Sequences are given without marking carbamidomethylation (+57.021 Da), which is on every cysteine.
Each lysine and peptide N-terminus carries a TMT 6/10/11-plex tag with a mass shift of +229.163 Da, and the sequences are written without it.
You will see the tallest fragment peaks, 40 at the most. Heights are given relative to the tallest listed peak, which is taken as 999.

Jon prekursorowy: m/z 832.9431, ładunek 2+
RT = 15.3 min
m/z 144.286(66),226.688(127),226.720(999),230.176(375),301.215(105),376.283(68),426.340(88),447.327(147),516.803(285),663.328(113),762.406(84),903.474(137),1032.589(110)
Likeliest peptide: AMACVPEDDAK (99%)
Molecular formula: C64[13C]8H119N15[15N]2O23S2
Calculated mass: 1663.8315 Da
Precursor mass error: +24.1 ppm
Backbone bonds with an ion: 5 of 10
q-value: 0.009
Order taken from the database: M2-C4, P6-D9
Ion assignments:
m/z 230.18: cleaved tag
m/z 447.33: y2
m/z 903.47: y6
m/z 663.33: b4
m/z 301.22: b1
m/z 762.41: b5
m/z 376.28: y1

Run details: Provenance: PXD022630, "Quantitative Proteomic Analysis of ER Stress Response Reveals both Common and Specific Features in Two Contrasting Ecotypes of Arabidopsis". Organism(s): Arabidopsis thaliana. The sample: material: whole seedlings. Digestion protease: trypsin. Fragmentation was carried out by HCD, with Q Exactive as the instrument.